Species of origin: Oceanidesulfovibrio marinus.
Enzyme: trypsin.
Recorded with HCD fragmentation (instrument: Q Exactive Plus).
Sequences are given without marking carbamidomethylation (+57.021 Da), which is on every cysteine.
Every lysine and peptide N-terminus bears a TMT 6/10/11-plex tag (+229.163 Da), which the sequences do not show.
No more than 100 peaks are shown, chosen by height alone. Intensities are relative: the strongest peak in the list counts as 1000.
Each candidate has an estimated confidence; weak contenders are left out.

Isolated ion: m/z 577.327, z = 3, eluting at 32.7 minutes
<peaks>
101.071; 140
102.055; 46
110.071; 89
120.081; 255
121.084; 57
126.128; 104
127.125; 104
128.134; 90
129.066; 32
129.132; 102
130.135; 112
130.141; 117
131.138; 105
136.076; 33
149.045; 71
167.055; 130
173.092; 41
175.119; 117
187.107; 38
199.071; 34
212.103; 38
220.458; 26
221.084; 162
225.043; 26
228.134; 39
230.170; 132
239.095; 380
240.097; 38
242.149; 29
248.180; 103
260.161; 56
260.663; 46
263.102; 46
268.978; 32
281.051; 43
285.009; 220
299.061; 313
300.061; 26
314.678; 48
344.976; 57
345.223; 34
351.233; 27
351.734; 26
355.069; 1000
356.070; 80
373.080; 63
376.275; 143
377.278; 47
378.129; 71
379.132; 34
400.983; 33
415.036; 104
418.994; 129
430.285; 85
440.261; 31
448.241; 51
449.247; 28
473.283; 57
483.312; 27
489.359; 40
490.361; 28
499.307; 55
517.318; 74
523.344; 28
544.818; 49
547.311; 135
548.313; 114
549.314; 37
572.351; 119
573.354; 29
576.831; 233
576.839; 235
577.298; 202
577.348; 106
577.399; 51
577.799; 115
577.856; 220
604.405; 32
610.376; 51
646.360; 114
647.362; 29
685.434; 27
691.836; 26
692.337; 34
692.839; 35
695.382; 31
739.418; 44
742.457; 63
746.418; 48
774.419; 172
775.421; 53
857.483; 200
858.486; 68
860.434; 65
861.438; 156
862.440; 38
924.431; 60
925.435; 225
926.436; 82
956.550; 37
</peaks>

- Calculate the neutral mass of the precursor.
  Result 1728.959 Da; calc: (m/z − 1.00728) × 3.

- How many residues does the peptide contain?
  It has 14 residues.

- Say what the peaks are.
  y1 (175.119) | y3 (345.223) | y4 (473.283) | y5 (572.351) | y6 (685.434) | y7 (742.457) | y8 (857.483) | y9 (956.550) | b2 (430.285) | b3 (517.318) | b4 (646.360) | b5 (774.419) | b3-H2O (499.307) | imm Q (101.071) | imm E (102.055) | intact tag (230.170) | reporter ion (126.128) | reporter ion (127.125) | reporter ion (128.134) | reporter ion (129.132) | reporter ion (130.135) | reporter ion (130.141) | reporter ion (131.138) | y5 isotope (573.354) | b4 isotope (647.362) | b5 isotope (775.421) | y8 isotope (858.486)

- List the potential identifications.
  SISEQVDGIVQAVR
Confidence in the match: 99%

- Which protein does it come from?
  Cell shape-determining protein MreB (mreB, A0A6P1ZK34), residues 259 to 272.

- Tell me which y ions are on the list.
  y1, y3, y4, y5, y6, y7, y8 and y9.